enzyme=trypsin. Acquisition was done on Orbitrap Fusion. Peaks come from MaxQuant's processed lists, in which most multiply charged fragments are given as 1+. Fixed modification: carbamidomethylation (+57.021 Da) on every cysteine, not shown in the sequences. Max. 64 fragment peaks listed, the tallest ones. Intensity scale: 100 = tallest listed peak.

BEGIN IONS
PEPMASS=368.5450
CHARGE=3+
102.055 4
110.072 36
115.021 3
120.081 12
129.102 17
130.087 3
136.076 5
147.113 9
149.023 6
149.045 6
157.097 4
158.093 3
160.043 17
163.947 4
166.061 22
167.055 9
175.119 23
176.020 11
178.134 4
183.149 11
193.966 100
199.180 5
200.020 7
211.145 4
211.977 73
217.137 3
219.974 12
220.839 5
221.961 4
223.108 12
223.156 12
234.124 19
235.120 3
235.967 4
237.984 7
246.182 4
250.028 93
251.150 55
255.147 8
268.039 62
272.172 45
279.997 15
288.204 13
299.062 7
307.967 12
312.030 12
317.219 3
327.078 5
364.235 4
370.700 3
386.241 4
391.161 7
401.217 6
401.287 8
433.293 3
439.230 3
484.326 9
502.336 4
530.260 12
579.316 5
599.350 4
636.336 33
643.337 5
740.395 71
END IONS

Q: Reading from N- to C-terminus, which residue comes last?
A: Arginine, i.e. R.

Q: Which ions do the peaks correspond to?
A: 102.055 imm. E; 110.072 imm. H; 158.093 y1-NH3; 175.119 y1; 199.180 a2; 255.147 y2-NH3; 272.172 y2; 364.235 b3; 370.700 y6++; 401.217 y3; 439.230 y7++; 530.260 y4; 643.337 y5; 740.395 y6

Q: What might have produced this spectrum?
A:
1. ILHPIEEPR | high, 99%

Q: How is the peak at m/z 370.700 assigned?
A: m/z 370.700, ion y6++, the last 6 residues (PIEEPR), charge 2+.

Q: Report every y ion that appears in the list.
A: y1, y2, y3, y4, y5, y6 and y7.

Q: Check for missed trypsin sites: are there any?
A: No, none.

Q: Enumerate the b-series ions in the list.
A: b3.